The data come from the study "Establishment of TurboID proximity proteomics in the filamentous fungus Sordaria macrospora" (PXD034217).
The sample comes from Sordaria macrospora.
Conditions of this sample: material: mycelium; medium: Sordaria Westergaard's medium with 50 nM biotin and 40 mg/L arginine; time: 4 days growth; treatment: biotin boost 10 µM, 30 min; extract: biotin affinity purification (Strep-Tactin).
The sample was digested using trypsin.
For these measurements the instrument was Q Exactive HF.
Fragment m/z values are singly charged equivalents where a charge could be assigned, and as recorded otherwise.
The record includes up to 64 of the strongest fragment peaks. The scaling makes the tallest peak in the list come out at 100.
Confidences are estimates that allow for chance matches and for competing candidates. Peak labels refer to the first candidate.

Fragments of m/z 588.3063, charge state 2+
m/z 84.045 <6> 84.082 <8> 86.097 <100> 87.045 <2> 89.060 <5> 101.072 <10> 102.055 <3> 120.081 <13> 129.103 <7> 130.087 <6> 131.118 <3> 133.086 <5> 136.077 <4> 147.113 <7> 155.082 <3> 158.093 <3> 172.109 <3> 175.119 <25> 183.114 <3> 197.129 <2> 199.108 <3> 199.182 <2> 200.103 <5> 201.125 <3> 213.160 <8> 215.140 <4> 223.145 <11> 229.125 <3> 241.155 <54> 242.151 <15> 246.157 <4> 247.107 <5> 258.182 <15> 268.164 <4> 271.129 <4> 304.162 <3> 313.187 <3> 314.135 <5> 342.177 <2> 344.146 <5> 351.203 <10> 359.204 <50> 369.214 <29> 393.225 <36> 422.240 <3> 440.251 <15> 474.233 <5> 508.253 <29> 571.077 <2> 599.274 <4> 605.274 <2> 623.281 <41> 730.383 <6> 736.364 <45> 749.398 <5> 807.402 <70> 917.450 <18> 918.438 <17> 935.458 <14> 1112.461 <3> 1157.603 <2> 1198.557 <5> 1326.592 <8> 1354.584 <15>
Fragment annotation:
84.045: Imm-Q-NH3
86.097: Imm-L/I
101.072: Imm-Q
120.081: Imm-F
158.093: y1-NH3
172.109: int. QA-CO
175.119: y1
200.103: int. QA
213.160: a2
223.145: b2-H2O
241.155: b2
242.151: int. LQ
246.157: y2
313.187: int. LQA
344.146: int. IDD
351.203: b3-H2O
369.214: b3
393.225: y3
422.240: b4-H2O
440.251: b4
508.253: y4
605.274: y5-H2O
623.281: y5
736.364: y6
807.402: y7
917.450: y8-H2O
918.438: y8-NH3
935.458: y8
Possible identities:
1. [+27.9949]-VLQAIDDFAR (prob. 70%)
Measured neutral mass: 1174.598 Da